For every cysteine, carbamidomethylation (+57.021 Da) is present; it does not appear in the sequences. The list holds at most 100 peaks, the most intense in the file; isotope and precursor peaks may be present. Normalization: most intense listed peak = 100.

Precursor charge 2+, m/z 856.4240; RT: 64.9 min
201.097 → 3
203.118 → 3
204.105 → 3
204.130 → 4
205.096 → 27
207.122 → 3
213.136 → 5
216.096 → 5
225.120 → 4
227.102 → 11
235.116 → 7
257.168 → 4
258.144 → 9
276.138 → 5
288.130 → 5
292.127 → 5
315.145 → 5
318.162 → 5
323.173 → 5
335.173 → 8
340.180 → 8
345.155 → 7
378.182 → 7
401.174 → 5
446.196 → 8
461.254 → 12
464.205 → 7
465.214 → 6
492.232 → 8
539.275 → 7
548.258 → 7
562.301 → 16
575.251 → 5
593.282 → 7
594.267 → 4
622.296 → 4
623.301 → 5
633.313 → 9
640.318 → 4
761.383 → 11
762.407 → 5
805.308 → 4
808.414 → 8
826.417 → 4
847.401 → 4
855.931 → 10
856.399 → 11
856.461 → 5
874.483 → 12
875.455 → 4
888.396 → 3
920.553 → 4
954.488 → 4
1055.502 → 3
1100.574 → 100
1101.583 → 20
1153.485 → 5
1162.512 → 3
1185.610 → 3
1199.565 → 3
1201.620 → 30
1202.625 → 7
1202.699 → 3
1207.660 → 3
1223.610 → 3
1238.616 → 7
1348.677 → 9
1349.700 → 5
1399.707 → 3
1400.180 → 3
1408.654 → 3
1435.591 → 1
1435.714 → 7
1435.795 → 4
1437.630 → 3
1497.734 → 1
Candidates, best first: no reliable match
Measured neutral mass: 1710.833 Da

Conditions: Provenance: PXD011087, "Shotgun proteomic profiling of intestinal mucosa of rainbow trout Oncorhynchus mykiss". Material from Oncorhynchus mykiss was analysed. Sample conditions: material: posterior intestinal mucosa; treatment: Yersinia ruckeri biotype 2 (A7959-11) bath exposure; time: 3 days post exposure; extract: FASP tryptic digest. Digestion was done with trypsin. Instrument of acquisition: TripleTOF 5600.